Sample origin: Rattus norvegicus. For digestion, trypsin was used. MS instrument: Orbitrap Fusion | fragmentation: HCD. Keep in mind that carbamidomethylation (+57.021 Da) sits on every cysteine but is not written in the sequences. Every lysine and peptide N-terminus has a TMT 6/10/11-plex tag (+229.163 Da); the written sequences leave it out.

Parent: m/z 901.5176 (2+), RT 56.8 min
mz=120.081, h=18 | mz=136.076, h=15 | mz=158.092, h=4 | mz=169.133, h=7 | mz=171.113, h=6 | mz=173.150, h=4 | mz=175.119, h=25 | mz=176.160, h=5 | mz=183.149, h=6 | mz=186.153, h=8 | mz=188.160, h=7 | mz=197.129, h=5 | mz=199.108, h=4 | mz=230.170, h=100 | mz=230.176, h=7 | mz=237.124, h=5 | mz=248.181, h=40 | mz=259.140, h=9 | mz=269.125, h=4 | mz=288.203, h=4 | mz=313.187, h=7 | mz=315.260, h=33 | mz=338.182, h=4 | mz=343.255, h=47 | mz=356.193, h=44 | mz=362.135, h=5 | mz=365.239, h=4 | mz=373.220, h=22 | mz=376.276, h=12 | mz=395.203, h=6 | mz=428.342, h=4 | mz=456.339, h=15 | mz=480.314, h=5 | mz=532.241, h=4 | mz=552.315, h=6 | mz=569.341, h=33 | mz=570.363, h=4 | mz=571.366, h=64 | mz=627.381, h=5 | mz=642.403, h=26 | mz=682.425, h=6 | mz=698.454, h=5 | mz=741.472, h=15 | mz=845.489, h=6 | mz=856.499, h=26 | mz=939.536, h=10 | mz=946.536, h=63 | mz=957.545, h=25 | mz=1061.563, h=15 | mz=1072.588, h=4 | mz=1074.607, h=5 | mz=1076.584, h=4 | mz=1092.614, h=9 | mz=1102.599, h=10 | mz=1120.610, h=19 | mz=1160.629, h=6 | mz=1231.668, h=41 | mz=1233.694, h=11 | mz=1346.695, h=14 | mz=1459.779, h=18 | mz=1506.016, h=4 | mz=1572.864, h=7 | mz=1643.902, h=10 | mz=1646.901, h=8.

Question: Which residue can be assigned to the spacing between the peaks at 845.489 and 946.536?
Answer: Observed 101.047, residue mass 101.048, matched to threonine (T).

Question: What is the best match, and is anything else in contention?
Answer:
#1 LLDAVDTYIPVPTR (prob. 99%)

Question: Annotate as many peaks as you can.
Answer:
mz,ion
136.076,immonium Y
158.092,y1-NH3
169.133,internal-PV-CO
171.113,internal-AV
175.119,y1
197.129,internal-PV
199.108,internal-PT
230.170,cleaved tag
259.140,y2-NH3
315.260,a1
343.255,b1
356.193,y3-NH3
373.220,y3
428.342,a2
456.339,b2
552.315,y5-NH3
569.341,y5
571.366,b3
642.403,b4
682.425,y6
741.472,b5
845.489,y7
856.499,b6
939.536,b7-H2O
946.536,y8
957.545,b7
1061.563,y9
1092.614,a8
1102.599,b8-H2O
1120.610,b8
1160.629,y10
1231.668,y11
1233.694,b9
1346.695,y12
1459.779,y13

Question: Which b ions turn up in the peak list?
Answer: b1, b2, b3, b4, b5, b6, b7, b8 and b9.

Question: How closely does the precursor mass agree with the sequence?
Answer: m/z (calc) = 901.5167; error = +1.0 ppm.

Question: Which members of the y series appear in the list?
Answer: y1, y3, y5, y6, y7, y8, y9, y10, y11, y12 and y13.